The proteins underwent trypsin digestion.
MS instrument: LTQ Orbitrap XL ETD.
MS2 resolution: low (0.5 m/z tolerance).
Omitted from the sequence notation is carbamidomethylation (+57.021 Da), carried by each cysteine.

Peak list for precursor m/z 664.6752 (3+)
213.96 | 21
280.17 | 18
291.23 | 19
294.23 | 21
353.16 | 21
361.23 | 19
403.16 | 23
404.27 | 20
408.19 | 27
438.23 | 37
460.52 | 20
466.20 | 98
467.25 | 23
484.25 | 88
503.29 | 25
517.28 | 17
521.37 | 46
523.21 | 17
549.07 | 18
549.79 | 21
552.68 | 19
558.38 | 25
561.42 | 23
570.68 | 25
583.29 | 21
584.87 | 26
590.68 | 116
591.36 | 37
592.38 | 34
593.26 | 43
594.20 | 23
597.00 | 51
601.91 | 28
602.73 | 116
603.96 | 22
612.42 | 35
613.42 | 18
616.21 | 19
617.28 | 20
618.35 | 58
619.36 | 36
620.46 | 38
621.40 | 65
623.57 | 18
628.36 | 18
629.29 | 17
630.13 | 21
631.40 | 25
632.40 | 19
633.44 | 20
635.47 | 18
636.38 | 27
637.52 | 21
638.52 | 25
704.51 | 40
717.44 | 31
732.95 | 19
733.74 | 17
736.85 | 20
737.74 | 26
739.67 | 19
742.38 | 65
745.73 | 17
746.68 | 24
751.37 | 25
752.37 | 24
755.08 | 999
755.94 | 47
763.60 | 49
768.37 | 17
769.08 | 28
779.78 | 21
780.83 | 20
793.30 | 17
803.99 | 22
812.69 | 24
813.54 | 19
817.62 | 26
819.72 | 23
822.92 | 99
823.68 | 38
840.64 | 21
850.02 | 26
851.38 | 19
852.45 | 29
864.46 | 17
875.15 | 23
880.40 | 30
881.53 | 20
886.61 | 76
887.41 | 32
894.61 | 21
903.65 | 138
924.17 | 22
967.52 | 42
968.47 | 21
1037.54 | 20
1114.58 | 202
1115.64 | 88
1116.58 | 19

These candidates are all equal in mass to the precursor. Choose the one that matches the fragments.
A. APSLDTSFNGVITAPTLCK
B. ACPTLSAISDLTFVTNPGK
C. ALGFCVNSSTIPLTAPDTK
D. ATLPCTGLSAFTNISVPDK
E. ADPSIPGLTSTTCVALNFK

E
How many b and y ions match? 9 for A, 1 for B, 6 for C, 0 for D and 13 for E.

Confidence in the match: firm
Fragment matches: 755.08 -> y14^2+ | 903.65 -> y17^2+ | 466.20 -> b5-H2O | 484.25 -> b5 | 521.37 -> y4 | 852.45 -> b9 | 408.19 -> y3 | 751.37 -> b8 | 467.25 -> b5-H2O iso1 | 353.16 -> b4-H2O | 294.23 -> y2